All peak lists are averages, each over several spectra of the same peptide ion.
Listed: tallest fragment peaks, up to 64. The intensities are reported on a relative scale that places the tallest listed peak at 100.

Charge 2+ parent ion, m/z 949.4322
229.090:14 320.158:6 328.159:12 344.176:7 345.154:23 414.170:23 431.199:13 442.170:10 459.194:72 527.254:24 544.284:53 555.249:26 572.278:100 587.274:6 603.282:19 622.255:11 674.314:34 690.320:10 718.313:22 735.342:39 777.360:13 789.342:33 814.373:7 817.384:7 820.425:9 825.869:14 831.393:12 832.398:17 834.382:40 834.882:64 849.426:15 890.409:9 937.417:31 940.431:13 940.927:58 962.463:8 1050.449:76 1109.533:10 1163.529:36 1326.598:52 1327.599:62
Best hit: MVNNIYLNM[Oxidation]DAFHGDK
ID confidence: firm, 99%
PTMs: oxidation on M9 | Elemental formula: C82H124N22O26S2 | Theoretical neutral mass: 1896.8499 Da | Explained intensity: 84% | Cleavages seen: 10 of 15 | Order not shown by the fragments: M1-V2, F12-K16
Identified fragments: NN internal 229.090, VNN internal 328.159, b3 345.154, a4 431.199, b4-NH3 442.170, b4 459.194, a5 544.284, b5-NH3 555.249, b5 572.278, y5 603.282, y6 674.314, b6-NH3 718.313, b6 735.342, y13++ 777.360, y7 789.342, y14-NH3++ 825.869, b7-NH3 831.393, y14++ 834.382, y14++ M+1 834.882, prec-H2O++ 940.431, prec-NH3++ 940.927, b8 962.463, y9 1050.449, b9 1109.533, y10 1163.529, y11 1326.598, y11 M+1 1327.599

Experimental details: This one is from Zea mays. Fragmentation method: CID.